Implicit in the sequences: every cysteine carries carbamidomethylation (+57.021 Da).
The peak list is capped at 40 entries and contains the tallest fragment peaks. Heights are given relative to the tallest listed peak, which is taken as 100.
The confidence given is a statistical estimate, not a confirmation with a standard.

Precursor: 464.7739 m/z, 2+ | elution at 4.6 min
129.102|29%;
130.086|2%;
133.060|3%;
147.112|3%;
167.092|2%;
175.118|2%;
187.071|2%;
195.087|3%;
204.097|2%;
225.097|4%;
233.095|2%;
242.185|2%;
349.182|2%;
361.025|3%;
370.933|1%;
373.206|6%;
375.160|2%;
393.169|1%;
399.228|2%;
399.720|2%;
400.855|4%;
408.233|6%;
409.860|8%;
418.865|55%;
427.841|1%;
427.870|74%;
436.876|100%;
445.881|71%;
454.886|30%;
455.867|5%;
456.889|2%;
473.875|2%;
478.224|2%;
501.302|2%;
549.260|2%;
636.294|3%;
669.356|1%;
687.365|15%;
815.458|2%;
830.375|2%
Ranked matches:
1. LKGEKPEK (fairly confident, 90%)
Modified residues: none; Bond coverage: 5 of 7; Protein: Triadin (Trdn, E9Q9K5); Protein positions: 175-182; Species: Mus musculus
Fragment ions: y1-H2O 129.102; y1-NH3 130.086; y1 147.112; b2 242.185; y3 373.206; y7-H2O++ 399.228; y7-NH3++ 399.720; y7++ 408.233; y4 501.302; y6-H2O 669.356; y6 687.365; y7 815.458

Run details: Source species: Mus musculus. Conditions of this sample: strain: C57BL/6J; material: quadriceps muscle; extract: multiplexed kinase inhibitor bead enrichment. Peptides were produced with trypsin as the protease. Instrument: Q Exactive HF (fragmentation by HCD).